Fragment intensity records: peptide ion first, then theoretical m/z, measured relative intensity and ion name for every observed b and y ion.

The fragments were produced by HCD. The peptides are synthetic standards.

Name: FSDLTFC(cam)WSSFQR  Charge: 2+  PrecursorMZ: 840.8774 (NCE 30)
175.119[24.24] [y1];
235.108[17.30] [b2];
303.178[7.53] [y2];
350.135[79.98] [b3];
450.246[8.59] [y3];
537.278[25.46] [y4];
564.266[8.64] [b5];
624.310[41.43] [y5];
810.389[42.63] [y6];
970.420[83.74] [y7];
1117.488[100.00] [y8];
1218.536[67.43] [y9];
1331.620[14.69] [y10];
1446.647[15.70] [y11]

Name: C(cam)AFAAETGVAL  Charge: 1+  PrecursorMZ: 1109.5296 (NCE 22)
589.319[8.87] [y6];
650.260[19.38] [b6];
660.356[10.16] [y7];
751.308[23.90] [b7];
808.329[17.50] [b8];
907.398[100.00] [b9];
978.435[57.86] [b10]

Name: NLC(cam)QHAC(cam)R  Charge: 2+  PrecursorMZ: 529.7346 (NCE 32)
175.119[12.42] [y1];
228.134[21.06] [b2];
272.126[4.97] [y4 2+];
335.150[14.33] [y2];
336.156[1.83] [y5 2+];
388.165[14.79] [b3];
406.187[29.49] [y3];
416.171[49.44] [y6 2+];
472.713[29.54] [y7 2+];
516.224[1.38] [b4];
543.246[51.90] [y4];
653.282[7.62] [b5];
671.304[45.97] [y5];
724.320[3.32] [b6];
831.335[100.00] [y6];
884.350[1.40] [b7]

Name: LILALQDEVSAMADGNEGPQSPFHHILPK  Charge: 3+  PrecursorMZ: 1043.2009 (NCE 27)
227.175[100.00] [b2];
244.166[46.00] [y2];
340.259[64.60] [b3];
411.297[71.58] [b4];
524.381[31.54] [b5];
602.335[33.62] [y10 2+];
1023.497[54.20] [y19 2+];
1067.013[80.76] [y20 2+];
1082.609[25.66] [b10];
1116.547[42.70] [y21 2+];
1181.068[27.56] [y22 2+];
1238.582[84.57] [y23 2+];
1302.611[33.13] [y24 2+];
1359.153[41.21] [y25 2+];
1394.672[45.70] [y26 2+]